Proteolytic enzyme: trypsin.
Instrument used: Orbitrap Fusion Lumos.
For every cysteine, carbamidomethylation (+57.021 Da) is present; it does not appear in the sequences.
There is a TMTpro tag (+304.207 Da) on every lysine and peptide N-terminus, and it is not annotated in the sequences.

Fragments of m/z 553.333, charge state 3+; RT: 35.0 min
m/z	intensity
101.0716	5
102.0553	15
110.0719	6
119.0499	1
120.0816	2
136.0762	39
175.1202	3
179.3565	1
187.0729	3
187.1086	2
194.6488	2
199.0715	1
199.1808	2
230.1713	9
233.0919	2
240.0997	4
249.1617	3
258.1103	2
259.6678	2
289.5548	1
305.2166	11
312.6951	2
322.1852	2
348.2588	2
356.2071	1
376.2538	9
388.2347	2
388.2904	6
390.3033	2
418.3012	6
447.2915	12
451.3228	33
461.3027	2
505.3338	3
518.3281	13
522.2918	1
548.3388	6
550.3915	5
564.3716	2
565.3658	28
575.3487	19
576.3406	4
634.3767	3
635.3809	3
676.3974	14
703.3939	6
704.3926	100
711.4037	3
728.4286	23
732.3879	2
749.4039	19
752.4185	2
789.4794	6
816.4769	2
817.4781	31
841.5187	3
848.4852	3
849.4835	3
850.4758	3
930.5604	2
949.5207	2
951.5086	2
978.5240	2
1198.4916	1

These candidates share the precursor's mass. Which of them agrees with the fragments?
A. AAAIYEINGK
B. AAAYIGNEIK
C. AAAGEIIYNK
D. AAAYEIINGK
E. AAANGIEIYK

Candidate C.

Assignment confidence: 99%
Interpreted peaks: y1+ (451.3228), y2+ (565.3658), y3+ (728.4286), y4+ (841.5187), b1+ (376.2538), b2+ (447.2915), b3+ (518.3281), b4+ (575.3487), b5+ (704.3926), b6+ (817.4781), b7+ (930.5604), y2-NH3+ (548.3388), y3-NH3+ (711.4037), y3-NH3++ (356.2071), a1+ (348.2588), a5+ (676.3974), a6+ (789.4794), internal GE (187.0729), internal AGE-H2O (240.0997), internal AGE (258.1103), Imm-E (102.0553), Imm-Y (136.0762), cleaved tag (305.2166)